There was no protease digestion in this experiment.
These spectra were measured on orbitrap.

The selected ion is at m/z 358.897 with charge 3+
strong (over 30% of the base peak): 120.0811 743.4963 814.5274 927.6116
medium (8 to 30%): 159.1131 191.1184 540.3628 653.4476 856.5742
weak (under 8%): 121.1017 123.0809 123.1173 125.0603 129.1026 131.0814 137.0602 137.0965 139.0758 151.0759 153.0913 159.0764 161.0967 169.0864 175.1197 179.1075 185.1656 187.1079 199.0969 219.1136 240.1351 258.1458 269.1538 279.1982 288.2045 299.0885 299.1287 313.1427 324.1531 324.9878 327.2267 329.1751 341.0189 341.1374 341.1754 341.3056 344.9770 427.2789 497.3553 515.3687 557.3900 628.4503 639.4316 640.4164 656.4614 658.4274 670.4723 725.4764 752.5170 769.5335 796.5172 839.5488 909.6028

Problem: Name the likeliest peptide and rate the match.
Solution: FASVLIRRI
Probability: 99%

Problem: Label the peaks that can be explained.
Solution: 120.0811 -> imm. F | 927.6116 -> y8 | 856.5742 -> y7 | 653.4476 -> y5-NH3 | 540.3628 -> y4-NH3 | 159.1131 -> internal SV-CO | 191.1184 -> a2 | 752.5170 -> y6-NH3 | 909.6028 -> y8-H2O | 427.2789 -> y3-NH3 | 839.5488 -> y7-NH3 | 670.4723 -> y5 | 187.1079 -> internal SV | 769.5335 -> y6 | 240.1351 -> internal ASV-H2O | 557.3900 -> y4 | 159.0764 -> internal AS | 279.1982 -> y4++ | 327.2267 -> y5-NH3++ | 288.2045 -> y2 | 131.0814 -> internal AS-CO | 219.1136 -> b2 | 258.1458 -> internal ASV

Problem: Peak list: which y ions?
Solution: y2, y4, y5, y6, y7 and y8.

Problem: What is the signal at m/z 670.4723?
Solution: Ion: y5. m/z: 670.4723. Corresponds to the last 5 residues (LIRRI), charge 1+.

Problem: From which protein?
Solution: Sorting nexin-14 (SNX14, Q9Y5W7), residues 173 to 181.

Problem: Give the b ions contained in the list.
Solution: b2.